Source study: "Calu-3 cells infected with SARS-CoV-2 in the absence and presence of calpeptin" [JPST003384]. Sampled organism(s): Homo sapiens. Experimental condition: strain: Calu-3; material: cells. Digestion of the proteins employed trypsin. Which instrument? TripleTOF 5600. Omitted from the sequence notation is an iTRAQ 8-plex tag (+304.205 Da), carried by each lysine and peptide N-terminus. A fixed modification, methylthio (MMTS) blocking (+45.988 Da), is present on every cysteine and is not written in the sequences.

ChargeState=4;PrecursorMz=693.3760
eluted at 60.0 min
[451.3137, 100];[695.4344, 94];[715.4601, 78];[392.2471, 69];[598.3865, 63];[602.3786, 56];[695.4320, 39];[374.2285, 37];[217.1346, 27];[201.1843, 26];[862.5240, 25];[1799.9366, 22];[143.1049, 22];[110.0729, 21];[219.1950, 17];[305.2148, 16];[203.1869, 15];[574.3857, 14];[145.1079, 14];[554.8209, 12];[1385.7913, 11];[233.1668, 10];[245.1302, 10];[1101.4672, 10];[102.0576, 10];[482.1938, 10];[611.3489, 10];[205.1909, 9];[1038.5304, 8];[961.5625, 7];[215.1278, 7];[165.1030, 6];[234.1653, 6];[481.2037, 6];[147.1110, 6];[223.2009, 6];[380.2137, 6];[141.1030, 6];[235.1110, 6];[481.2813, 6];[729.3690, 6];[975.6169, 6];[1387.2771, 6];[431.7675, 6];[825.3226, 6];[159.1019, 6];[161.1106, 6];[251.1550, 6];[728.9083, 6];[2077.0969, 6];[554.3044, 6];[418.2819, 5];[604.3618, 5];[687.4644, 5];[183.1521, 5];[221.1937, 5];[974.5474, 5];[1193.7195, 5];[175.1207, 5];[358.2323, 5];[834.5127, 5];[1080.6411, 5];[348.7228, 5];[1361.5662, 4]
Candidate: SPIIFIGTGEHIDDFEPFK
Posterior probability: 0.99
Alternatives: none
Error: -3.2 ppm
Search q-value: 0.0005
Species: Homo sapiens
Measured neutral mass: 2769.475 Da
Stretches of unproven order: P2-I3, G7-H11, I12-D14, F15-E16
Identified fragments:
[451.3137, 100] y1;[695.4344, 94] y3;[715.4601, 78] b4;[392.2471, 69] b1;[598.3865, 63] y2;[602.3786, 56] b3;[695.4320, 39] unassigned;[374.2285, 37] unassigned;[217.1346, 27] unassigned;[201.1843, 26] unassigned;[862.5240, 25] b5;[1799.9366, 22] b14;[143.1049, 22] unassigned;[110.0729, 21] imm(H);[219.1950, 17] unassigned;[305.2148, 16] unassigned;[203.1869, 15] unassigned;[574.3857, 14] a3;[145.1079, 14] unassigned;[554.8209, 12] unassigned;[1385.7913, 11] unassigned;[233.1668, 10] unassigned;[245.1302, 10] unassigned;[1101.4672, 10] unassigned;[102.0576, 10] unassigned;[482.1938, 10] unassigned;[611.3489, 10] unassigned;[205.1909, 9] unassigned;[1038.5304, 8] b16²⁺;[961.5625, 7] unassigned;[215.1278, 7] unassigned;[165.1030, 6] unassigned;[234.1653, 6] unassigned;[481.2037, 6] internal-HIDD;[147.1110, 6] unassigned;[223.2009, 6] unassigned;[380.2137, 6] unassigned;[141.1030, 6] unassigned;[235.1110, 6] unassigned;[481.2813, 6] unassigned;[729.3690, 6] unassigned;[975.6169, 6] b6;[1387.2771, 6] unassigned;[431.7675, 6] unassigned;[825.3226, 6] unassigned;[159.1019, 6] unassigned;[161.1106, 6] unassigned;[251.1550, 6] unassigned;[728.9083, 6] b11²⁺;[2077.0969, 6] unassigned;[554.3044, 6] unassigned;[418.2819, 5] unassigned;[604.3618, 5] unassigned;[687.4644, 5] a4;[183.1521, 5] unassigned;[221.1937, 5] unassigned;[974.5474, 5] unassigned;[1193.7195, 5] unassigned;[175.1207, 5] unassigned;[358.2323, 5] unassigned;[834.5127, 5] unassigned;[1080.6411, 5] unassigned;[348.7228, 5] unassigned;[1361.5662, 4] unassigned